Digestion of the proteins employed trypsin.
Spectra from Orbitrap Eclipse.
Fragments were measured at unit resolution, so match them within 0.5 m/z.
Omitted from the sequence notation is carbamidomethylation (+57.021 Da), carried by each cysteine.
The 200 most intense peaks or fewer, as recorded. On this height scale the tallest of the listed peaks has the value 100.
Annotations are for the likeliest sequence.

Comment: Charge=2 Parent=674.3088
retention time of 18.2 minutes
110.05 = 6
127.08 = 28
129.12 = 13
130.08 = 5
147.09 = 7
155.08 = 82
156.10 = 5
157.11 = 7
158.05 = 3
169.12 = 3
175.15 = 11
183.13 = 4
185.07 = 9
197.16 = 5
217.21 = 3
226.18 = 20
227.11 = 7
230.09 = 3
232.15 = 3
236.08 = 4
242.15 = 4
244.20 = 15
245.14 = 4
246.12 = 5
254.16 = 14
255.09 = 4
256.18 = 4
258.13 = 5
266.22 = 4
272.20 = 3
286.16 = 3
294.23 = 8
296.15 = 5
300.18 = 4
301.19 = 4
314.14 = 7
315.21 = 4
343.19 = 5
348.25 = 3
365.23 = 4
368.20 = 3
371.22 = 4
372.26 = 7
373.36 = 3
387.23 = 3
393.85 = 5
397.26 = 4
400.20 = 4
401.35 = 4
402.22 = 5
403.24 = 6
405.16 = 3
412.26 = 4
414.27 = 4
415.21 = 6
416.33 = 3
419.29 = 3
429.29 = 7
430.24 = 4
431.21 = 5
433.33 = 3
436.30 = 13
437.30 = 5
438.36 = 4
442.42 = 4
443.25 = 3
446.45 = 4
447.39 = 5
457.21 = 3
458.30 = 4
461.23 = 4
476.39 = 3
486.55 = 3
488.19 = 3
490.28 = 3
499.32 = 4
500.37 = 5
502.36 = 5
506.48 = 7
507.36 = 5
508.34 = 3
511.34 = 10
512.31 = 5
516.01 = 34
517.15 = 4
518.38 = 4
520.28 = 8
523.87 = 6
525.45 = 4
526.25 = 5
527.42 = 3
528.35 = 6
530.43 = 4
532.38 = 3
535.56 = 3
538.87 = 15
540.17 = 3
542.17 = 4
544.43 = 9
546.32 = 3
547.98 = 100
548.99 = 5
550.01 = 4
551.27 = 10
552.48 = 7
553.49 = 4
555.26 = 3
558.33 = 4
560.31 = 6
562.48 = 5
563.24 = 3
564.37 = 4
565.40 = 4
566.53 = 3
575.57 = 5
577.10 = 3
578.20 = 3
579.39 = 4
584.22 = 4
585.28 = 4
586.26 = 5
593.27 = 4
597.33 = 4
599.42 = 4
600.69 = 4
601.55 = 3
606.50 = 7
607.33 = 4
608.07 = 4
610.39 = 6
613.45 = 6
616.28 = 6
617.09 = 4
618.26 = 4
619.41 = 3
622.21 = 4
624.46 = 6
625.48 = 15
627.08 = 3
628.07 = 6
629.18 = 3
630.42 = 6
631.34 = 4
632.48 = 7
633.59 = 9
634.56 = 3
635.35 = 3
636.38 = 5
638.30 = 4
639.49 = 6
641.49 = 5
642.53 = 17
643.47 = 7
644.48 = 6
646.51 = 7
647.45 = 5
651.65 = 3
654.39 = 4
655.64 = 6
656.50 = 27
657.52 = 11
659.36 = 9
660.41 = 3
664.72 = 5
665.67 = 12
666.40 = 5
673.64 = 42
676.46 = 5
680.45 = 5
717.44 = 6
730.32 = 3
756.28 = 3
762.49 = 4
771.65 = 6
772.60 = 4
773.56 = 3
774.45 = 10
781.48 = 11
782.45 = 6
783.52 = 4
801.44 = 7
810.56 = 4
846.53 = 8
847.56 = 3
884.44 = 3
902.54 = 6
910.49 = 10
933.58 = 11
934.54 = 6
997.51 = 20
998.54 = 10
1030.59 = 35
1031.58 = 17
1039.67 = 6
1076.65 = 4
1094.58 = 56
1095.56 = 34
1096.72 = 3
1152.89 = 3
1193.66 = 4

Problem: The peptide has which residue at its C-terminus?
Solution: Lysine (K).

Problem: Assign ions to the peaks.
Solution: y10^2 at 547.98; b2 at 155.08; y10 at 1094.58; y10 13C at 1095.56; a2 at 127.08; y9 at 997.51; a3 at 226.18; y10-18^2 at 538.87; b3 at 254.16; y1-18 at 129.12; y4 at 436.30; precursor-18^2 at 665.67; y7 at 781.48; y5 at 551.27; y9 13C at 998.54; y8 at 910.49; y2 at 294.23; y1 at 147.09; y7 13C at 782.45; y4 13C at 437.30; y3 at 365.23

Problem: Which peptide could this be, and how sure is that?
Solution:
  GPVPSETEDAAM(ox)K (99%)